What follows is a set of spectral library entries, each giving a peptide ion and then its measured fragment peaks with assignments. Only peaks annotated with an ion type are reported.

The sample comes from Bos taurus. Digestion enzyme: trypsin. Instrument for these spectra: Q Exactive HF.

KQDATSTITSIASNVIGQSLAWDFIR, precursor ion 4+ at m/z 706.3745
* 201.123 | 0.145 (int(SI))
* 202.082 | 0.146 (int(SN))
* 273.118 | 0.156 (int(ASN))
* 288.201 | 0.129 (y(2))
* 344.195 | 0.149 (a(3))
* 372.191 | 0.164 (b(3))
* 423.219 | 0.119 (b(8)^2)
* 435.270 | 0.298 (y(3))
* 464.738 | 0.187 (b(9)-H2O^2)
* 473.742 | 0.149 (b(9)^2)
* 508.256 | 0.175 (b(10)-H2O^2)
* 550.295 | 0.412 (y(4))
* 564.797 | 0.174 (b(11)-H2O^2)
* 714.339 | 0.252 (b(7)-H2O)
* 732.355 | 0.372 (b(7))
* 736.376 | 0.858 (y(5))
* 807.413 | 1.000 (y(6))
* 845.431 | 0.251 (b(8))
* 920.502 | 0.143 (y(7))
* 928.471 | 0.130 (b(9)-H2O)
* 943.483 | 0.182 (b(19)-NH3^2)
* 946.479 | 0.217 (b(9))
* 1007.517 | 0.400 (y(8))
* 1015.505 | 0.321 (b(10)-H2O)
* 1033.503 | 0.225 (b(10))
* 1192.612 | 0.594 (y(10))
* 1305.685 | 0.342 (y(11))
Confidence in the match: high, 99%

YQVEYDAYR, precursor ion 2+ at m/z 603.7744
* 136.076 | 1.000 (immonium Y)
* 175.118 | 0.103 (y(1))
* 275.102 | 0.227 (b(2)-NH3)
* 292.129 | 0.552 (b(2))
* 409.218 | 0.245 (y(3))
* 524.244 | 0.089 (y(4))
* 687.311 | 0.162 (y(5))
* 816.350 | 0.465 (y(6))
* 915.420 | 0.515 (y(7))
* 1026.448 | 0.121 (y(8)-NH3)
Confidence in the match: high, 99%

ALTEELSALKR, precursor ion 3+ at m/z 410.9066
* 86.097 | 1.000 (immonium L/I)
* 157.133 | 0.382 (a(2))
* 175.119 | 0.163 (y(1))
* 185.129 | 0.118 (b(2))
* 203.103 | 0.112 (int(TE-CO))
* 231.098 | 0.183 (int(TE))
* 287.685 | 0.054 (y(5)^2)
* 360.138 | 0.082 (int(TEE))
* 404.903 | 0.069 (precursor-H2O^3)
* 464.268 | 0.112 (y(8)-H2O^2)
* 523.793 | 0.228 (y(9)^2)
* 574.368 | 0.252 (y(5))
* 687.452 | 0.143 (y(6))
* 816.494 | 0.179 (y(7))
Confidence in the match: high, 99%

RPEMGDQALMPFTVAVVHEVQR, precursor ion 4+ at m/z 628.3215
* 175.119 | 0.147 (y(1))
* 201.124 | 0.080 (int(TV))
* 217.134 | 0.381 (int(PF-CO))
* 221.128 | 0.125 (int(FT-CO))
* 245.128 | 0.258 (int(PF))
* 249.123 | 0.137 (int(FT))
* 254.161 | 0.102 (b(2))
* 303.179 | 0.066 (y(2))
* 334.678 | 0.063 (y(5)^2)
* 402.246 | 0.100 (y(3))
* 407.679 | 0.209 (b(7)^2)
* 443.198 | 0.395 (b(8)^2)
* 445.244 | 0.078 (int(PFTV))
* 461.258 | 0.357 (y(12)^3)
* 469.265 | 0.095 (y(8)^2)
* 499.739 | 0.143 (b(9)^2)
* 514.245 | 0.078 (b(4))
* 516.282 | 0.156 (int(PFTVA))
* 518.799 | 0.095 (y(9)^2)
* 531.289 | 0.154 (y(4))
* 569.323 | 0.286 (y(10)^2)
* 615.351 | 0.106 (int(PFTVAV))
* 642.858 | 0.182 (y(11)^2)
* 668.347 | 0.428 (y(5))
* 682.372 | 0.074 (y(12)-H2O^2)
* 682.876 | 0.106 (y(12)-NH3^2)
* 686.291 | 0.333 (b(6))
* 691.382 | 0.948 (y(12)^2)
* 756.906 | 0.223 (y(13)^2)
* 767.415 | 0.443 (y(6))
* 814.348 | 0.404 (b(7))
* 848.958 | 0.109 (y(15)^2)
* 857.391 | 0.152 (a(8))
* 866.483 | 0.381 (y(7))
* 885.387 | 1.000 (b(8))
* 937.520 | 0.655 (y(8))
* 970.474 | 0.190 (a(9))
* 998.468 | 0.611 (b(9))
* 1036.584 | 0.255 (y(9))
* 1101.515 | 0.086 (a(10))
* 1129.512 | 0.199 (b(10))
* 1137.634 | 0.280 (y(10))
Confidence in the match: high, 99%